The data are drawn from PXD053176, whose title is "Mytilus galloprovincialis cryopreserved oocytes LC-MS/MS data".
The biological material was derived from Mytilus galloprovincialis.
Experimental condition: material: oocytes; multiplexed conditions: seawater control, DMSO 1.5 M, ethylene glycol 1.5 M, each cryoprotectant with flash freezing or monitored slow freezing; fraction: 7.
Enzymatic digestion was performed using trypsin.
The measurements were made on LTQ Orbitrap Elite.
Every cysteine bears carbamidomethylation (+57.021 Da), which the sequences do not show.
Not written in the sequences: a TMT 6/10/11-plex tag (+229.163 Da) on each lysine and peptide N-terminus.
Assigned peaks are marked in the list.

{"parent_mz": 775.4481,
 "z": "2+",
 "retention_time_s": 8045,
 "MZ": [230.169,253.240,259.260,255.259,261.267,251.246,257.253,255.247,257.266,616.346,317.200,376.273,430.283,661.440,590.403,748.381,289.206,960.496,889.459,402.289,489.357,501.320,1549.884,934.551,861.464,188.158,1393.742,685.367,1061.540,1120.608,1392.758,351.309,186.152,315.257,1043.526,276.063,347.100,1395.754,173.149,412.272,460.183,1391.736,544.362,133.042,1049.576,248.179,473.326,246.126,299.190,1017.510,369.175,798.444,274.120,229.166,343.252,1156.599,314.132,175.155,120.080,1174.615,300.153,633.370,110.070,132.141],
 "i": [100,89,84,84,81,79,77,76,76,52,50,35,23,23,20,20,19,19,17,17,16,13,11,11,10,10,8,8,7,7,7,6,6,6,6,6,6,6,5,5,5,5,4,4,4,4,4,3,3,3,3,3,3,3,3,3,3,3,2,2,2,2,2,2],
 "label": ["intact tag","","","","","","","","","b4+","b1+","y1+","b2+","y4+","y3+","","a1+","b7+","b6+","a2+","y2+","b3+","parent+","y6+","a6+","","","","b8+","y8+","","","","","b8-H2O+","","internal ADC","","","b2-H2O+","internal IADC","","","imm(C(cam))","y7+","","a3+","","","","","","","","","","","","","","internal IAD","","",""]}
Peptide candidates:
1) SIADCIATLK - very strong
Modified residues: only the fixed ones
Calculated mass: 1548.8951 Da
Bond coverage: 8 of 9
Precursor neutral mass: 1548.882 Da
Order taken from the database: C5-I6